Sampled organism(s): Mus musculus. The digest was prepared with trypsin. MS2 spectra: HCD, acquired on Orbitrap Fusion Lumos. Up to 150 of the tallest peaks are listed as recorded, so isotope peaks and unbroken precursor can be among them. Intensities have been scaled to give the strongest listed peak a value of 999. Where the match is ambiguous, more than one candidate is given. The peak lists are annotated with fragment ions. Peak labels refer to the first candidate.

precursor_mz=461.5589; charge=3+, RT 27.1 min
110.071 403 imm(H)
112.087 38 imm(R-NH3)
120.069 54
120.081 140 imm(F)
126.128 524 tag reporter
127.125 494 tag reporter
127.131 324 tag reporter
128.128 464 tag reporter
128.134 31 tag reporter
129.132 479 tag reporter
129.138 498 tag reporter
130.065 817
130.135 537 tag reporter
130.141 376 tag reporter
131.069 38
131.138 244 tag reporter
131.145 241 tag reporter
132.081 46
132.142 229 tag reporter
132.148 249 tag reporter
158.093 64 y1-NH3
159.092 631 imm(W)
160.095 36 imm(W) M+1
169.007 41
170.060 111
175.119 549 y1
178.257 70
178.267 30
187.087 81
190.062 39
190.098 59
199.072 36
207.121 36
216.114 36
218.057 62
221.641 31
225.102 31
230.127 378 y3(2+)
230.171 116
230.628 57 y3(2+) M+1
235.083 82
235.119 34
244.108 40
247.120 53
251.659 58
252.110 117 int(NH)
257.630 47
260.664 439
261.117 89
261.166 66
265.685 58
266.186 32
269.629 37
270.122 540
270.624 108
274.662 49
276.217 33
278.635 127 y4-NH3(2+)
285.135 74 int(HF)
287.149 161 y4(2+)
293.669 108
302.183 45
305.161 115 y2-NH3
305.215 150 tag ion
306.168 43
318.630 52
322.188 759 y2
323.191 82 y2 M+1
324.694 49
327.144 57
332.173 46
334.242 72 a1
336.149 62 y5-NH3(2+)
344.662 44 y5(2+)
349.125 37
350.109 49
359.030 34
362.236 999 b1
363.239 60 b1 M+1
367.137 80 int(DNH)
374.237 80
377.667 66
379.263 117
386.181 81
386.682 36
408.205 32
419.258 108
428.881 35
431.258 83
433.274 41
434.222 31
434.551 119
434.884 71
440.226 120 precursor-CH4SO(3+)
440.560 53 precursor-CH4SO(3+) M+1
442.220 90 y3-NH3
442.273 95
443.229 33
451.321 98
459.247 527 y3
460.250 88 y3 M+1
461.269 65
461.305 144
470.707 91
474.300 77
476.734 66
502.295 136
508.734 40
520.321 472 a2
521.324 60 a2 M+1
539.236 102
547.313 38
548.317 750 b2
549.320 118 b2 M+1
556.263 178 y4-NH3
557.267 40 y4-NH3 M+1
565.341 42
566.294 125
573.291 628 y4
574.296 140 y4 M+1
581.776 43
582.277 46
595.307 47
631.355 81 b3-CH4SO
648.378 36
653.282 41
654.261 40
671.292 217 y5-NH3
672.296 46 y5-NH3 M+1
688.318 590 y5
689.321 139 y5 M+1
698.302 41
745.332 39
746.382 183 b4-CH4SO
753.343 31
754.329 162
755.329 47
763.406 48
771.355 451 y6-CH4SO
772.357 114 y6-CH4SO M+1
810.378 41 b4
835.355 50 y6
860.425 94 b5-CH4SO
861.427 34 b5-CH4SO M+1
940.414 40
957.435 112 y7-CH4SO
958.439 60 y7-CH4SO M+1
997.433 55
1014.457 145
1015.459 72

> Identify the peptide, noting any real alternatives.
(+304.21)-GWM(+15.99)DNHFR
Estimated confidence: very strong